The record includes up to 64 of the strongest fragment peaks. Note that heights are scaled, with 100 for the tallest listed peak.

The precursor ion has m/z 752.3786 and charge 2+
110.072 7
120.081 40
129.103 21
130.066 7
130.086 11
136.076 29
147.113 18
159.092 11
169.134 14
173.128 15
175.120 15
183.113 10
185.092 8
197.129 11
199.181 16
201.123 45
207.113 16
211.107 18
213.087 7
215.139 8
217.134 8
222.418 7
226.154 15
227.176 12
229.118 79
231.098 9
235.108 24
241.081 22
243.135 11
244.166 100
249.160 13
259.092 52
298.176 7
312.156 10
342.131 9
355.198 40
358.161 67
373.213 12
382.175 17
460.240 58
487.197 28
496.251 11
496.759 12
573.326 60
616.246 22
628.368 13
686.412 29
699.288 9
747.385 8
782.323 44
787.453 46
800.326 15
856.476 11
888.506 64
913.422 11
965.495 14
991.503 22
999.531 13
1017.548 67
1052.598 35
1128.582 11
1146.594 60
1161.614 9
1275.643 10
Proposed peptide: [+27.9949]-SLEEETTILSEPK
Confidence: strong, 85%
Also possible: none of these (very weak, 15%)
Formula: C64H106N14O27
Precursor error: +5.0 ppm
Explained intensity: 69%
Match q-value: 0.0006
Protein match: GB1/RHD3-type G domain-containing protein (SEY1, A0A8S8ZF01)
Order taken from the database: S1-L2
Ion assignments: 147.113 is y1 | 244.166 is y2 | 373.213 is y3 | 460.240 is y4 | 573.326 is y5 | 686.412 is y6 | 787.453 is y7 | 888.506 is y8 | 1017.548 is y9 | 1146.594 is y10 | 1275.643 is y11 | 229.118 is b2 | 358.161 is b3 | 616.246 is b5 | 129.103 is y1-H2O | 130.086 is y1-NH3 | 226.154 is y2-H2O | 355.198 is y3-H2O | 999.531 is y9-H2O | 1128.582 is y10-H2O | 211.107 is b2-H2O | 699.288 is b6-H2O | 800.326 is b7-H2O | 913.422 is b8-H2O | 201.123 is a2 | 197.129 is int TI-H2O | 199.181 is int IL-CO | 213.087 is int ET-H2O | 215.139 is int TI | 227.176 is int IL | 231.098 is int ET | 241.081 is int EE-H2O | 243.135 is int LE | 259.092 is int EE

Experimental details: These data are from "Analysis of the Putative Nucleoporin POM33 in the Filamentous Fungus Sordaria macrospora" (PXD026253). Origin (species): Sordaria macrospora. Experimental condition: material: mycelium; medium: biomalt maize medium (BMM), liquid; time: 3 days growth; extract: anti-TagRFP-T pulldown, in-gel tryptic digest. The protease here was trypsin. Instrument for these spectra: Q Exactive HF. These are deconvoluted peaks, so an ion of higher charge, the precursor included, can appear at its 1+ m/z.